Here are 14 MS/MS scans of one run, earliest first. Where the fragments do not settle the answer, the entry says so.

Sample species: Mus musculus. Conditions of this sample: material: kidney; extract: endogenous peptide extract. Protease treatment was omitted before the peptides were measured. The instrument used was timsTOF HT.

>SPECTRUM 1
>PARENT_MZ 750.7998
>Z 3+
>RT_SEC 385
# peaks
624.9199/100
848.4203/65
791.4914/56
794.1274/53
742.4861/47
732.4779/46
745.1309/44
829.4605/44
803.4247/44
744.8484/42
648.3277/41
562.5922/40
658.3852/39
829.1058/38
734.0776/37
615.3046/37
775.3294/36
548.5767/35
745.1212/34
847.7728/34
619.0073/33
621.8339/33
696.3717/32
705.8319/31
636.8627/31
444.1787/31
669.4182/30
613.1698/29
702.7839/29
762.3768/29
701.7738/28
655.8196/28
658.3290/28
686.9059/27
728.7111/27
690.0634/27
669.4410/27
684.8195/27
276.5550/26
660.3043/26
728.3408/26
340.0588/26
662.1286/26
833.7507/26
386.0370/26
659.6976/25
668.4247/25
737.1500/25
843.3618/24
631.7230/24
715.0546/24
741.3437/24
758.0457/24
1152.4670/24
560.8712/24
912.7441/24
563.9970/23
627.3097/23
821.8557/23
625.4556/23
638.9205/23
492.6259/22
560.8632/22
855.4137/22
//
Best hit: PLGLRGKKKAAKSKEAARLVE
Certainty: 90%
Modifications: none
Calculated monoisotopic mass: 2249.3696 Da
Neutral mass: 2249.378 Da
Residues whose order the peaks leave open: P1-K9, A16-E21
Peak labels: 560.8712 b11 2+ | 624.9199 b12 2+ | 636.8627 y12 2+ | 658.3852 y6 | 668.4247 b13 2+ | 732.4779 b14 2+ | 745.1212 precursor-NH3 3+

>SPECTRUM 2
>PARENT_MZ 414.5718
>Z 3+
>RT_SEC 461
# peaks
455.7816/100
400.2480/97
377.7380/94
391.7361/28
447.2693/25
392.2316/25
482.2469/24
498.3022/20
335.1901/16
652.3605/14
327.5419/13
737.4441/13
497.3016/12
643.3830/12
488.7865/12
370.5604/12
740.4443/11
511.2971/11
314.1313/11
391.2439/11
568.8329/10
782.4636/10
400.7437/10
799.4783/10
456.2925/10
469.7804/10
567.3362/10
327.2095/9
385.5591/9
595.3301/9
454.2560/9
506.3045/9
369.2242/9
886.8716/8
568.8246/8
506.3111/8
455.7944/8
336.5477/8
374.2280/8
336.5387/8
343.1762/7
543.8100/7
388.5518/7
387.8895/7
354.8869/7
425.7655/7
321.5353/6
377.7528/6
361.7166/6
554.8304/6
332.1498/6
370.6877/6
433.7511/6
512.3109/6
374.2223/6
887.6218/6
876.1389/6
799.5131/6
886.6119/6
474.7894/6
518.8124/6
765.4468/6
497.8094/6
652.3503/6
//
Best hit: RGERLGIKPES
Certainty: 90%
Modifications: none
Calculated monoisotopic mass: 1240.6888 Da
Neutral mass: 1240.694 Da
Residues whose order the peaks leave open: R1-E3, R4-G6, P9-E10
Peak labels: 314.1313 y3-H2O | 332.1498 y3 | 335.1901 b6 2+ | 343.1762 b3 | 391.7361 b7 2+ | 447.2693 b8-NH3 2+ | 455.7816 b8 2+ | 482.2469 b4-NH3 | 568.8329 b10 2+ | 595.3301 b5-NH3 | 652.3503 b6-NH3 | 765.4468 b7-NH3 | 782.4636 b7

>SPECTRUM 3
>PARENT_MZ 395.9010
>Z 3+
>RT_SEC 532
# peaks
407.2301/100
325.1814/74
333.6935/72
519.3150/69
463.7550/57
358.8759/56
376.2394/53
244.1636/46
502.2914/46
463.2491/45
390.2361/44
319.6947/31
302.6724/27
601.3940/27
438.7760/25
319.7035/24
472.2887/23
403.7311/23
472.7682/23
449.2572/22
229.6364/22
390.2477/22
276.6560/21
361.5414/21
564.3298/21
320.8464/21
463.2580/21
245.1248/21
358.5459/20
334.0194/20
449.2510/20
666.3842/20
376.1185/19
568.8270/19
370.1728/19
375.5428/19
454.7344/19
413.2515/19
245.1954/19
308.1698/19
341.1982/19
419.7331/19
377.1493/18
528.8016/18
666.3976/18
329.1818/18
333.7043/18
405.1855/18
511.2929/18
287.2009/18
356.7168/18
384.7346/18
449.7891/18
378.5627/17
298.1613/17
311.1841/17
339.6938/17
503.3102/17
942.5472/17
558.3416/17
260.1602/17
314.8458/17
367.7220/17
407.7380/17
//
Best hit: KRPHFLYPK
Certainty: 30%
Alternative assignments: other (prob. 70%)
Neutral mass: 1184.681 Da
Peak labels: 244.1636 y2 | 260.1602 b4 2+ | 325.1814 b5-NH3 2+ | 333.6935 b5 2+ | 390.2361 b6 2+ | 407.2301 y3 | 463.2580 b7-NH3 2+ | 502.2914 b4-NH3 | 511.2929 b8-H2O 2+ | 519.3150 b4 | 666.3842 b5 | 942.5472 b7

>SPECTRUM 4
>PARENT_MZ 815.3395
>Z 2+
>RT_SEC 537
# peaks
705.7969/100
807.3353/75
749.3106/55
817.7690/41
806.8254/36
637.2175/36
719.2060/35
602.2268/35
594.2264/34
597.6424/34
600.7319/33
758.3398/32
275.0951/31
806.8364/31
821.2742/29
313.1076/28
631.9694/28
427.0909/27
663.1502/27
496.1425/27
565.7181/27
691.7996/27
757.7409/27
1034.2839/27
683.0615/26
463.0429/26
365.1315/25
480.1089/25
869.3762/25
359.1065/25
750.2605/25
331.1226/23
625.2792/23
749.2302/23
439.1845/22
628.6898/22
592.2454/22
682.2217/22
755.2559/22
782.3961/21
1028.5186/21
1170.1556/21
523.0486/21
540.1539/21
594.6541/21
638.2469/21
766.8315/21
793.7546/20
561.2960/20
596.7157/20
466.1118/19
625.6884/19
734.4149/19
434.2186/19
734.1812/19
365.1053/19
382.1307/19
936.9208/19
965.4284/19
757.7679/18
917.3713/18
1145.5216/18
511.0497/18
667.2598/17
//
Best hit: unassigned
Neutral mass: 1628.664 Da

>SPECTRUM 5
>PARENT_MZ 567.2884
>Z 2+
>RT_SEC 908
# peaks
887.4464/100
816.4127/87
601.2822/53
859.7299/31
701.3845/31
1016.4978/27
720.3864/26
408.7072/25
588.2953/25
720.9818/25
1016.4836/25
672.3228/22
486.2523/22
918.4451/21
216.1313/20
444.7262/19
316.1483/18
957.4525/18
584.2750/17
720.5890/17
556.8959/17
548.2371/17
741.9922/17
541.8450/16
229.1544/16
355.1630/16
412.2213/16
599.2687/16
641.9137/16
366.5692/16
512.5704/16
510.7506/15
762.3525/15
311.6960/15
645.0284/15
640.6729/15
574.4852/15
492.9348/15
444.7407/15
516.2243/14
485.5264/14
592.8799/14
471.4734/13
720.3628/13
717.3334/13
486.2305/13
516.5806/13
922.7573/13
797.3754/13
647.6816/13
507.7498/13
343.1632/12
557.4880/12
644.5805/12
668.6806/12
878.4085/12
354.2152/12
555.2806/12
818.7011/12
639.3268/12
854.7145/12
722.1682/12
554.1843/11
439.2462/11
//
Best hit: SKPSTSLDAEV
Certainty: 90%
Modifications: none
Calculated monoisotopic mass: 1132.5612 Da
Neutral mass: 1132.562 Da
Residues whose order the peaks leave open: S1-K2, P3-S6
Peak labels: 216.1313 b2 | 316.1483 int SLD | 408.7072 b8 2+ | 486.2523 int PSTSL | 588.2953 b6 | 601.2822 int PSTSLD | 701.3845 b7 | 816.4127 b8 | 887.4464 b9 | 918.4451 y9 | 1016.4836 b10

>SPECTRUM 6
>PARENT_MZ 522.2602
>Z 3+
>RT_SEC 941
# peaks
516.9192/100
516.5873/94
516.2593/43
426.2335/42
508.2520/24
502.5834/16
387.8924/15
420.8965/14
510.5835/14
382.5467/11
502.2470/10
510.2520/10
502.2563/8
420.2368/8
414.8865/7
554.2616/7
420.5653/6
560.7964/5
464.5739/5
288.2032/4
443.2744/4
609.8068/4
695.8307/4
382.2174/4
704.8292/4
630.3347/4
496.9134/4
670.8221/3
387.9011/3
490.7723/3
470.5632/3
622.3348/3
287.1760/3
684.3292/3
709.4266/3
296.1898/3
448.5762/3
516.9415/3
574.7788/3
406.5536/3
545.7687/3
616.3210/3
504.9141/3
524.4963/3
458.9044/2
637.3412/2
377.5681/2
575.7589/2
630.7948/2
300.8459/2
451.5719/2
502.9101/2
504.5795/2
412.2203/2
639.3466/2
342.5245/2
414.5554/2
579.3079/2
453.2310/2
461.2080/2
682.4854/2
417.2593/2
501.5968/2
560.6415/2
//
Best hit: no peptide assigned
Neutral mass: 1563.759 Da

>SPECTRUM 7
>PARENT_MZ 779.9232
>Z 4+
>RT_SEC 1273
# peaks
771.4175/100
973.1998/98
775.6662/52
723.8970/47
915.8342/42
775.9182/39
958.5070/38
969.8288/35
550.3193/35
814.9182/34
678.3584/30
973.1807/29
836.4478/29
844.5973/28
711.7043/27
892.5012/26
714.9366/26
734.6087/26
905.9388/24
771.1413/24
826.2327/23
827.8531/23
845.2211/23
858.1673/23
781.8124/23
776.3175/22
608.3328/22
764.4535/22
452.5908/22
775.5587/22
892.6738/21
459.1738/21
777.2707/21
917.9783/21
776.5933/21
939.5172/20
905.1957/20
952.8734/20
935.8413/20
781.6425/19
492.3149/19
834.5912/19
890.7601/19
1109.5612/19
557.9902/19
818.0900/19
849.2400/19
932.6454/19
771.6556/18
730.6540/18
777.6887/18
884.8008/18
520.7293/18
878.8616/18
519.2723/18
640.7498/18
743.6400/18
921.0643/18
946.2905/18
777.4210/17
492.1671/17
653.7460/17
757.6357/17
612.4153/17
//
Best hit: unassigned
Neutral mass: 3115.664 Da

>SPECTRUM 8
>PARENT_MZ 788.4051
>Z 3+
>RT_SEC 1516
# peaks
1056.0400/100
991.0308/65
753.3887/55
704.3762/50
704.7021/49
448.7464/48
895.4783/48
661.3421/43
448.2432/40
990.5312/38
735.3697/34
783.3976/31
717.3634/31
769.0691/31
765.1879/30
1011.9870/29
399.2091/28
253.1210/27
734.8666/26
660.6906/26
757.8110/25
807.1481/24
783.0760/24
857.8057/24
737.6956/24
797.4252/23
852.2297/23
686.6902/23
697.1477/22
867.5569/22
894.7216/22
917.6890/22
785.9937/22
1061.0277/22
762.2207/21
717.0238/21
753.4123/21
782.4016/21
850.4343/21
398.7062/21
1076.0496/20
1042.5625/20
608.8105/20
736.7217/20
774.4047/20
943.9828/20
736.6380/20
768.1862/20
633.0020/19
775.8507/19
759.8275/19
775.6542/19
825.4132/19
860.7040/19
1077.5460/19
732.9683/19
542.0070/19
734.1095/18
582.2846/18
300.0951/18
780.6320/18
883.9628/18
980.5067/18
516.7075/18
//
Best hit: TIKGAGHMVPTDKPRAAFTMFS
Certainty: 60%
Alternative assignments: other (prob. 40%)
Neutral mass: 2362.193 Da
Peak labels: 253.1210 y2 | 398.7062 b8 2+ | 448.2432 b9 2+ | 717.0238 y20 3+ | 717.3634 y20 3+ iso1 | 734.8666 y13 2+ | 735.3697 y13 2+ iso1 | 782.4016 precursor-H2O 3+ | 895.4783 b9 | 990.5312 b19 2+ | 991.0308 b19 2+ iso1 | 1056.0400 b20 2+

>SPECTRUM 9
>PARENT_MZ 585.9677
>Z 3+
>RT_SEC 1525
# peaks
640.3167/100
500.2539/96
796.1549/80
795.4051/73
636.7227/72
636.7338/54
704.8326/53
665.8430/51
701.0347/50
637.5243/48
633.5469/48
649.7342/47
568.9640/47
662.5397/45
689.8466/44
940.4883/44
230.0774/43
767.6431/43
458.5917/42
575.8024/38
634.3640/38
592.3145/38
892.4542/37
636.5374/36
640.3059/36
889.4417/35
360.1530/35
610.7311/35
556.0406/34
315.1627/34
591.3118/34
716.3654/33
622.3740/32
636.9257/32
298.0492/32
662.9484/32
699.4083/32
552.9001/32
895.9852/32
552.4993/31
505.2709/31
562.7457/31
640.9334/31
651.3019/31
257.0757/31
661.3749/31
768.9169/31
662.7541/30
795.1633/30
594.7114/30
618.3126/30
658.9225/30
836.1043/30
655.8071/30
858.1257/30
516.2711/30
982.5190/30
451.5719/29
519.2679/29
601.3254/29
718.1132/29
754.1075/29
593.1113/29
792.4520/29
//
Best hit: unknown
Neutral mass: 1754.881 Da

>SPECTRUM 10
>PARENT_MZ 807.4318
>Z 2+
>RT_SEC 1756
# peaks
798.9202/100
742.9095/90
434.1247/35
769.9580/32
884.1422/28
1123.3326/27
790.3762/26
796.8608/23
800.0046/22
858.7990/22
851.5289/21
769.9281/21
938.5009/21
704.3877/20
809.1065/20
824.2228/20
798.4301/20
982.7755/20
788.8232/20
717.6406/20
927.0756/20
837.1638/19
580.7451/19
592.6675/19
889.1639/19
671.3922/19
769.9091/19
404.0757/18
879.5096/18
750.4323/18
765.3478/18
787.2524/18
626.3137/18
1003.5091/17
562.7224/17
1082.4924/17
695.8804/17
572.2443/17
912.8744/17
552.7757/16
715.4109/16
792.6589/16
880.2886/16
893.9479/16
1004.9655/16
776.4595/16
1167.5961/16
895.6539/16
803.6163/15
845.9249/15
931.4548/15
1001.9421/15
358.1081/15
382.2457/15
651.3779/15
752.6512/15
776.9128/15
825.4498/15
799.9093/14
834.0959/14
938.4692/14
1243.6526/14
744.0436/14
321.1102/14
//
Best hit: none found
Neutral mass: 1612.849 Da

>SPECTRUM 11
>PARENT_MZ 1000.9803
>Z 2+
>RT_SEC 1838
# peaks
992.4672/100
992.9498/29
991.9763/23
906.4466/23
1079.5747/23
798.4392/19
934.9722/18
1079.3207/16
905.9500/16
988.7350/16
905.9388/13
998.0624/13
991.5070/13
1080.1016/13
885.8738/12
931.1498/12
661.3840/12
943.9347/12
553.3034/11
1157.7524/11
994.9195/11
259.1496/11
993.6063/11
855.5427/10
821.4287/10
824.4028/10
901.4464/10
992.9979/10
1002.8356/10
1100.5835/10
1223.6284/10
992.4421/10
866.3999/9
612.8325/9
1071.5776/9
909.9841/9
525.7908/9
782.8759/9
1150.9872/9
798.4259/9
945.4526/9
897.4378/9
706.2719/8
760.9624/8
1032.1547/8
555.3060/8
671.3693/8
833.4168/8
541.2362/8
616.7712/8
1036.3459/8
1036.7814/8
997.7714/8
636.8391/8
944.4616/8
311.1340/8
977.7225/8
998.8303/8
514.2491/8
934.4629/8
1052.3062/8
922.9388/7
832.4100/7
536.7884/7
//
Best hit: QFRKTHPDIFTEYFGD
Certainty: 90%
Modifications: none
Calculated monoisotopic mass: 1999.9428 Da
Neutral mass: 1999.946 Da
Residues whose order the peaks leave open: Q1-T5, P7-Y13
Peak labels: 553.3034 b9-H2O 2+ | 661.3840 b5 | 798.4392 b6 | 832.4100 b13 2+ | 897.4378 b14-NH3 2+ | 905.9500 b14 2+ | 906.4466 b14 2+ iso1 | 934.4629 b15 2+ | 991.9763 precursor-H2O 2+ | 992.4672 precursor-NH3 2+

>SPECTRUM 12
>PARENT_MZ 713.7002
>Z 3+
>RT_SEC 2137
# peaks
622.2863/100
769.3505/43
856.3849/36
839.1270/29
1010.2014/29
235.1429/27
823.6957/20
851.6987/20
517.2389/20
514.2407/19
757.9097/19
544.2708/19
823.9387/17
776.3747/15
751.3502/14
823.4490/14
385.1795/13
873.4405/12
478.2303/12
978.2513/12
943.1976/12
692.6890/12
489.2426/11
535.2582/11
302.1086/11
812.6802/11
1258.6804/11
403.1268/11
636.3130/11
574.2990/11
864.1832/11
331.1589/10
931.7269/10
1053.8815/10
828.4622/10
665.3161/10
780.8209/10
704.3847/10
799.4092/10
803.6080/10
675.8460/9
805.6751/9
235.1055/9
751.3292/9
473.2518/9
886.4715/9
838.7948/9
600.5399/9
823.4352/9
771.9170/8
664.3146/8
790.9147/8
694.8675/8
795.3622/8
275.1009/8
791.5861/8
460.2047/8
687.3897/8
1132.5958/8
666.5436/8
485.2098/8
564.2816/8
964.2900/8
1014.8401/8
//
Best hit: no confident match
Neutral mass: 2138.079 Da

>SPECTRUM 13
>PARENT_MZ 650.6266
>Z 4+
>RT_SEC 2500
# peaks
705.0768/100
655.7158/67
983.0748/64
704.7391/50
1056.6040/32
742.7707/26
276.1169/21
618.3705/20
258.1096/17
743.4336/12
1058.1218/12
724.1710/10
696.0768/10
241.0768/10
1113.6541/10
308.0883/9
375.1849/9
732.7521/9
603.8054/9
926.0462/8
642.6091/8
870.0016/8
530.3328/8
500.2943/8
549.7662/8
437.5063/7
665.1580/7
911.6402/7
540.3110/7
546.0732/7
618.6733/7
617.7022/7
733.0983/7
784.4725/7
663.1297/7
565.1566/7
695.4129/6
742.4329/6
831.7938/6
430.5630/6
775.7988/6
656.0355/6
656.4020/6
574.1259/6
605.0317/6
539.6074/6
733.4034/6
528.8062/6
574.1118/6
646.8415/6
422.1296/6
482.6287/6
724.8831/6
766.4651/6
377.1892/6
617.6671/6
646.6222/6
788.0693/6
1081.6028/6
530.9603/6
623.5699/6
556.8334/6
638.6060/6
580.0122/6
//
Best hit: [-17.0265]-QGRSIKKAFLSPRTALINFLVQE
Certainty: 90%
Modifications: cyclisation to pyroglutamate on the N-terminus
Calculated monoisotopic mass: 2598.4646 Da
Neutral mass: 2598.477 Da
Residues whose order the peaks leave open: Q1-F9, S11-L16, Q22-E23
Peak labels: 258.1096 y2-H2O | 276.1169 y2 | 375.1849 y3 | 500.2943 b9 2+ | 556.8334 b10 2+ | 580.0122 b16 3+ | 617.7022 b17 3+ | 655.7158 b18 3+ | 704.7391 b19 3+ | 705.0768 b19 3+ iso1 | 742.4329 b20 3+ | 926.0462 b17 2+ | 983.0748 b18 2+ | 1056.6040 b19 2+

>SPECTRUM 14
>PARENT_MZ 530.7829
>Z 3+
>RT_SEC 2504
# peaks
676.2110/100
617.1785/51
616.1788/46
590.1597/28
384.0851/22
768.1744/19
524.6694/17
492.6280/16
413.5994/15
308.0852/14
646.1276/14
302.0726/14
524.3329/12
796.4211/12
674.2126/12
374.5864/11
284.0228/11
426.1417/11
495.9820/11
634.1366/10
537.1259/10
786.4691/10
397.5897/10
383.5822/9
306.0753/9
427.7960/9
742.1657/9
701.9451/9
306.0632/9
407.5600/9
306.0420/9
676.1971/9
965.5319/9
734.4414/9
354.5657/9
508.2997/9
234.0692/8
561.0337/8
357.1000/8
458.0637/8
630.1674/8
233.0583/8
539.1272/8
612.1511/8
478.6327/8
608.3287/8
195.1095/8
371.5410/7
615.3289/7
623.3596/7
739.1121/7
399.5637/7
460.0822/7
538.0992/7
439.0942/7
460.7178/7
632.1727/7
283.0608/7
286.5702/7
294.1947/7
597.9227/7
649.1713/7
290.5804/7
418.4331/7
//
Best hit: no reliable match
Neutral mass: 1589.327 Da